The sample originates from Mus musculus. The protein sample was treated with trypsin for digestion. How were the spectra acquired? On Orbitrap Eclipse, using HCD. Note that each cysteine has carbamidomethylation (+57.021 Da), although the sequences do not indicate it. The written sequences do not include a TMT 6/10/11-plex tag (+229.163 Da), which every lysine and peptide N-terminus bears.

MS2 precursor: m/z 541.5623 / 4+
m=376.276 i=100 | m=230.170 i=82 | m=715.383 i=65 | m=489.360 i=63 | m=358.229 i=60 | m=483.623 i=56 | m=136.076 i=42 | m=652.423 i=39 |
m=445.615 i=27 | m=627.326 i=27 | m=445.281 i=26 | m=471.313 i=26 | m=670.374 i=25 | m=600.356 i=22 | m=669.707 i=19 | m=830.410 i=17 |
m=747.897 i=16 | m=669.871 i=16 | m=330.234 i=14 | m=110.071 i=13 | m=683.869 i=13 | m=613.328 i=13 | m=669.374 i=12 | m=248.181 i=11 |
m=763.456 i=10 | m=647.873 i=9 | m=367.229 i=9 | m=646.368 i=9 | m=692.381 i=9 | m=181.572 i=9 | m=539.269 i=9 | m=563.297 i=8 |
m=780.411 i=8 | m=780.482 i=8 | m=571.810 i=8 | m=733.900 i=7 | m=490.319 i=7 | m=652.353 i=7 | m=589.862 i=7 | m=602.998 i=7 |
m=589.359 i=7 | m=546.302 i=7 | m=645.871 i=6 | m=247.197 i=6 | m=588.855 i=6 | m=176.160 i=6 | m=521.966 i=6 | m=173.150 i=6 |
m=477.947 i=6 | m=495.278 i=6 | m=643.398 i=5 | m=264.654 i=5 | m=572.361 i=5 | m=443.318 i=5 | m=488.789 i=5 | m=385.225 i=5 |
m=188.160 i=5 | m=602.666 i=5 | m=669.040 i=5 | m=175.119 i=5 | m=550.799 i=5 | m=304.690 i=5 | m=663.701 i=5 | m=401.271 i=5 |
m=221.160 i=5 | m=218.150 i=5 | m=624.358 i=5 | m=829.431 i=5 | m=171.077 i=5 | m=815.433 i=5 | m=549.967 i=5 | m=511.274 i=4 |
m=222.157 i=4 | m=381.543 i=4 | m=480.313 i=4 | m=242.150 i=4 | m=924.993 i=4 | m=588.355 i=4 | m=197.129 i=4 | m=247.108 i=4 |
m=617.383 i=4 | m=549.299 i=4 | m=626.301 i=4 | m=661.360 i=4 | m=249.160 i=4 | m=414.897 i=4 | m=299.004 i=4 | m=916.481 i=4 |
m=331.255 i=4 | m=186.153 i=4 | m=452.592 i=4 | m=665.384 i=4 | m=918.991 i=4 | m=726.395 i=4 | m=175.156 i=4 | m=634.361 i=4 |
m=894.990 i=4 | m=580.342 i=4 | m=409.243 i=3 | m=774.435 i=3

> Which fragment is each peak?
[(376.276, "y1"), (489.360, "y2"), (652.423, "y3"), (780.482, "y4"), (445.281, "y8+++"), (483.623, "y9+++"), (521.966, "y10+++"), (358.229, "b1"), (471.313, "b2"), (600.356, "b3"), (715.383, "b4"), (830.410, "b5"), (571.810, "b7++"), (381.543, "b7+++"), (692.381, "b9++"), (763.456, "y4-NH3"), (894.990, "y12-NH3++"), (563.297, "b7-NH3++"), (627.326, "b8-NH3++"), (683.869, "b9-NH3++"), (747.897, "b10-NH3++"), (829.431, "b11-NH3++"), (330.234, "a1"), (443.318, "a2"), (572.361, "a3"), (242.150, "QL internal"), (136.076, "Imm-Y"), (230.170, "cleaved tag"), (445.615, "y8+++ 13C")]

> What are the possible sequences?
QLEDDRRQLQYLK
Confidence: 0.99

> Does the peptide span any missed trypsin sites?
2 (after R6 and R7).

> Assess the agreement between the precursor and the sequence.
Theoretical m/z = 541.5626, thus error = -0.6 ppm.